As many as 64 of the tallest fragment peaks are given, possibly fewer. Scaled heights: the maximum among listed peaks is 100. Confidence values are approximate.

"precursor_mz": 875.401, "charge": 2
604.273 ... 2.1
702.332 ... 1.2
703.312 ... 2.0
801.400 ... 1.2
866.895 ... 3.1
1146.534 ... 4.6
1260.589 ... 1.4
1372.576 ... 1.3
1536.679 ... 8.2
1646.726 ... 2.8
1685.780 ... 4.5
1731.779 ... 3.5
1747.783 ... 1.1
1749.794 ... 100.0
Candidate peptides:
* NVFENPTM[+15.9949]VQFDHR - high, 90%
Chemical formula: C76H112N22O24S
Share of listed intensity explained: 89%
Bonds covered: 5 of 13
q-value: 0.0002
From protein: Heme A synthase COX15 (COX15, Q7KZN9)
Stretches of unproven order: N1-V2, F3-E4, P6-M8, Q10-R14
Peak assignments: 702.332 y5, 801.400 y6 +V, 1146.534 y9 +PTM[+15.9949], 1260.589 y10 +N, 1536.679 y12 +FE, 604.273 b5, 866.895 p-NH3 2+, 1749.794 p

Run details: Species listed for the study: Caenorhabditis elegans and Homo sapiens. Conditions of this sample: strain: Flp-In T-REx 293 (HEK293-derived). Digestion: trypsin. The instrument in this experiment was timsTOF Pro.